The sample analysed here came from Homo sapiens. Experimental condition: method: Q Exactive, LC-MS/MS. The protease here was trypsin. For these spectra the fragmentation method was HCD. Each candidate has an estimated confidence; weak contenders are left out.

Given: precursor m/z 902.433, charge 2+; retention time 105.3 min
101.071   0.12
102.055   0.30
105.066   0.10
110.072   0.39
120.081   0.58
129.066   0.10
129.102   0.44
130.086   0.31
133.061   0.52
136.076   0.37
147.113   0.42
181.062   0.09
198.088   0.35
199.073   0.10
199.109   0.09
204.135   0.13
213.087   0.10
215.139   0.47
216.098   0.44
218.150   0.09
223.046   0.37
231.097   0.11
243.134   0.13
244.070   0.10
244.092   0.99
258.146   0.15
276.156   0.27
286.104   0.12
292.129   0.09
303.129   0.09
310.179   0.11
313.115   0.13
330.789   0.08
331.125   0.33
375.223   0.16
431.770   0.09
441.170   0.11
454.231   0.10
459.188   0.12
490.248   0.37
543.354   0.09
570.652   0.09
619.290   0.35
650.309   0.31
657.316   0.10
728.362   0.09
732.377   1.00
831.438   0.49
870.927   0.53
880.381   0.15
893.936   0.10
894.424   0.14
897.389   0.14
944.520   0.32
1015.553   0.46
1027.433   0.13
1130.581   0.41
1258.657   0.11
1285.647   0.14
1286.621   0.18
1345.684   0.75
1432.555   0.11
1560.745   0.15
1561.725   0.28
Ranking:
- N(deam)QSQSQDALVLEDVEK (likely)
- NQ(deam)SQSQDALVLEDVEK (long shot)
These differ only in where the modification sits.
Taxon: Homo sapiens
Annotated peaks for the leading candidate:
101.07 → imm. Q
102.06 → imm. E
129.10 → y1-H2O
130.09 → y1-NH3
147.11 → y1
215.14 → int LE-CO
216.10 → a2
243.13 → int LE
244.09 → b2
258.15 → y2-H2O
276.16 → y2
303.13 → a3
313.12 → b3-H2O
331.13 → b3
375.22 → y3
441.17 → b4-H2O
459.19 → b4
490.25 → y4
619.29 → y5
728.36 → y13-H2O++
732.38 → y6
831.44 → y7
893.94 → precursor-NH3++
944.52 → y8
1015.55 → y9
1130.58 → y10
1258.66 → y11
1345.68 → y12
1560.75 → y14